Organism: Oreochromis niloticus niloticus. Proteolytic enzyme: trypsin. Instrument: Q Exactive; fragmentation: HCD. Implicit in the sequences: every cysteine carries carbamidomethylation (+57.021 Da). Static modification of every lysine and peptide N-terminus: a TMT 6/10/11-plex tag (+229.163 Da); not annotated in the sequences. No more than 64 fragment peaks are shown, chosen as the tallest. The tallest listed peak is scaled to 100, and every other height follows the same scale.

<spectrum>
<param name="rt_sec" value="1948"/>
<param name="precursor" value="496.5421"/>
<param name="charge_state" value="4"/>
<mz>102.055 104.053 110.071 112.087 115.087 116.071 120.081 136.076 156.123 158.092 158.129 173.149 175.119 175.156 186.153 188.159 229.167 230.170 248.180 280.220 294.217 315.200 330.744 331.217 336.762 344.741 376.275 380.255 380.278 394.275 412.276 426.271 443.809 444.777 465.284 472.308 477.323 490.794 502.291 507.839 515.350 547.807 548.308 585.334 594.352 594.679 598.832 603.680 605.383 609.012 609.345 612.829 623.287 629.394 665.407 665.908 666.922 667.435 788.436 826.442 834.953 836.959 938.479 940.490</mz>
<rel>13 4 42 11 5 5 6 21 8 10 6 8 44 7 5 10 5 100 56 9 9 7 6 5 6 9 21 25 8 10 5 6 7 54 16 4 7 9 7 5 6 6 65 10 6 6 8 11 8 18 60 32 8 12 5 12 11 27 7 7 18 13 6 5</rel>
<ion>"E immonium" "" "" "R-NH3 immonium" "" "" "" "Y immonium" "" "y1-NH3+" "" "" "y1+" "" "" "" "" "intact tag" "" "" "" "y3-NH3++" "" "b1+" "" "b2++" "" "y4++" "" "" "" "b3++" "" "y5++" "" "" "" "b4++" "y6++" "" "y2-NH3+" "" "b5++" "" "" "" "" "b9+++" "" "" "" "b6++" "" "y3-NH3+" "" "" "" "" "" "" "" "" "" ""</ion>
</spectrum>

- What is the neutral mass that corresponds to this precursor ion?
  (m/z − 1.00728) × 4 = 1982.139 Da.

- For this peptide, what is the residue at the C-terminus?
  The residue is arginine (R).

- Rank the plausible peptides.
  {"TKYEDEINKR": 0.99}

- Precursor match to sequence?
  The theoretical m/z is 496.5424, which gives an error of -0.6 ppm.

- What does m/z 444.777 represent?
  m/z 444.777 is due to y5++, that is, the last 5 residues (EINKR), charge 2+.

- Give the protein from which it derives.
  Keratin, type II cytoskeletal 8 (LOC100702519, I3KTF4), residues 220 to 229.

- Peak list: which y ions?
  y1, y4, y5 and y6.